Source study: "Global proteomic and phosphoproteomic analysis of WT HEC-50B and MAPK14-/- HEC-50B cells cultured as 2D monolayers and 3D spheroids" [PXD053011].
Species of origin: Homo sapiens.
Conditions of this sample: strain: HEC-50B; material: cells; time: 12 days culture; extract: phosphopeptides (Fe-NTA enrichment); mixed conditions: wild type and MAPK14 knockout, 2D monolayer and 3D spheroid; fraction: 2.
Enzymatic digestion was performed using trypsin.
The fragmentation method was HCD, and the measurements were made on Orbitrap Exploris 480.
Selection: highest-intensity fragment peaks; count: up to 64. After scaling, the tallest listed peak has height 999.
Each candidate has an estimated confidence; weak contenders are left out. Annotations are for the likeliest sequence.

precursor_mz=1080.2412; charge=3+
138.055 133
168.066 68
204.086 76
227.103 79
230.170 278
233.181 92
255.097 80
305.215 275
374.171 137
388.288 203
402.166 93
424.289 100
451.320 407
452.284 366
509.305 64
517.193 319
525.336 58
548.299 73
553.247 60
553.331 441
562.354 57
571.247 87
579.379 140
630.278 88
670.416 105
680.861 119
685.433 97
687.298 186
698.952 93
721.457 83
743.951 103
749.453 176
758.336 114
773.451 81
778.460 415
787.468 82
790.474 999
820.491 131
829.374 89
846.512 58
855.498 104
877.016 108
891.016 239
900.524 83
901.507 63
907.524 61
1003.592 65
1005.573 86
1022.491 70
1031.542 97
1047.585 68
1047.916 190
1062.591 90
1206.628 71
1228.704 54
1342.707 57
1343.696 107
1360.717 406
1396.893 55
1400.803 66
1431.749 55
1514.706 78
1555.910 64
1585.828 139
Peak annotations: 451.32 y1, 579.38 y2, 790.47 y4, 1005.57 y6, 1062.59 y7, 1360.72 y11, 680.86 y11²⁺, 1431.75 y12, 1585.83 y14, 1343.70 y21²⁺, 452.28 b1, 553.33 b2, 749.45 b4, 820.49 b5, 907.52 b6, 670.42 b7²⁺, 743.95 b8²⁺, 562.35 y2-NH3, 773.45 y4-NH3, 901.51 y5-NH3, 1342.71 y11-H2O, 1555.91 b9-H3PO4, 778.46 b9-H3PO4²⁺, 855.50 b11-H3PO4²⁺, 891.02 b12-H3PO4²⁺, 424.29 a1, 525.34 a2, 721.46 a4, 1047.59 precursor-H3PO4³⁺, 305.22 intact tag, 1047.92 precursor-H3PO4³⁺+i
Proposed peptide: (+304.21)-FTPVASK(+304.21)FS(+79.97)PGAPGGSGSQPNQK(+304.21)
Reliability: very strong, 99%
Precursor mass error: +0.4 ppm
Cleavages seen: 15 of 22
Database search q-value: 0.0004
Species: Homo sapiens
Residues whose order the peaks leave open: P3-V4, P10-G11, P13-S16, S18-Q19, P20-N21